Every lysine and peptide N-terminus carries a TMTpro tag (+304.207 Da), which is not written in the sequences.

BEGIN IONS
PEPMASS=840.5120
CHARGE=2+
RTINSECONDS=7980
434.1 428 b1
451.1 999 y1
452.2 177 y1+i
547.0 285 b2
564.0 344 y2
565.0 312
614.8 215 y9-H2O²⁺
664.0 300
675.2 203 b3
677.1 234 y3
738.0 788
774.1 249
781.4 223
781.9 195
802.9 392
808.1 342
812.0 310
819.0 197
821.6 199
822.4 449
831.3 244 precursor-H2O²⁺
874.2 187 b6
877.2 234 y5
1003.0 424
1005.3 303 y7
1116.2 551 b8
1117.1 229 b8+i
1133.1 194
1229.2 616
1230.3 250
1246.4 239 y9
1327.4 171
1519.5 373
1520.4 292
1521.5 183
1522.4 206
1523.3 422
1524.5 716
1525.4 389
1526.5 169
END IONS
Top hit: ELQGAAELIK (0.99)
Modifications: only the fixed ones | Chemical formula: C63[13C]14H132N14[15N]4O22 | Calculated mass: 1679.0115 Da | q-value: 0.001

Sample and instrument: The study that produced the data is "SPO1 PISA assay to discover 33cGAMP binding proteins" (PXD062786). The material is from Bacillus phage SPO1. Sample details: material: phage-infected cell lysate; extract: soluble protein after heat treatment (PISA); multiplexed conditions: buffer control, 3′3′-cGAMP 200 µM, 3′3′-cGG 200 µM; heat gradient 48–58 °C. The digesting enzyme was trypsin. Measured on Orbitrap Eclipse (CID). MS2 resolution: low (0.5 m/z tolerance).